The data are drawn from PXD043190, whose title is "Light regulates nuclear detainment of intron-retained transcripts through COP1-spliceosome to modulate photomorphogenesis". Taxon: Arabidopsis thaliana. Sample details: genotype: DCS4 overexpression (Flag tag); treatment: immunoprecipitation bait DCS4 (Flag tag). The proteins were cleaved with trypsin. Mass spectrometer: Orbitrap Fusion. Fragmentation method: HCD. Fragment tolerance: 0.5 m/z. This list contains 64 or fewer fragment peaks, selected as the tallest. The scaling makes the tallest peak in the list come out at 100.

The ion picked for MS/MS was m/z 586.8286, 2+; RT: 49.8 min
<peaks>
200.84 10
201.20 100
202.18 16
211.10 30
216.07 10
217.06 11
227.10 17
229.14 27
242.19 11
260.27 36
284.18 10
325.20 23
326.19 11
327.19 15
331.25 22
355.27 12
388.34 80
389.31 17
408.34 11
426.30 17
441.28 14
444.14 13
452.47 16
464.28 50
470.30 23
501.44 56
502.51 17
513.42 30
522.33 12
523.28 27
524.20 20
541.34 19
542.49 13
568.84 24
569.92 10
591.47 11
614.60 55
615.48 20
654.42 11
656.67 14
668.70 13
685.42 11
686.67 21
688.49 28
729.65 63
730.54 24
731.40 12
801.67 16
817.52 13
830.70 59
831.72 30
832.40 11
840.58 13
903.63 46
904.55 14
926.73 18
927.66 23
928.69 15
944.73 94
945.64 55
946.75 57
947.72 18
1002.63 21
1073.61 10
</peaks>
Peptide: EVNTDLIGAIK
Probability: 0.99
Modifications: none
Calculated monoisotopic mass: 1171.6449 Da
Explained intensity: 54%
Cleavages seen: 8 of 10
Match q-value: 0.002
Measured neutral mass: 1171.643 Da
Order not fixed by the main ion series: E1-V2, I10-K11
Fragment ions:
* 260.27 = y_2 +IK
* 331.25 = y_3 +A
* 388.34 = y_4 +G
* 501.44 = y_5 +I
* 614.60 = y_6 +L
* 729.65 = y_7 +D
* 830.70 = y_8 +T
* 944.73 = y_9 +N
* 229.14 = b_2 +EV
* 444.14 = b_4 +NT
* 242.19 = y_2-H2O
* 211.10 = b_2-H2O
* 325.20 = b_3-H2O
* 426.30 = b_4-H2O
* 541.34 = b_5-H2O
* 654.42 = b_6-H2O
* 201.20 = a_2
* 389.31 = y_4 13C
* 502.51 = y_5 13C
* 615.48 = y_6 13C
* 730.54 = y_7 13C
* 831.72 = y_8 13C
* 945.64 = y_9 13C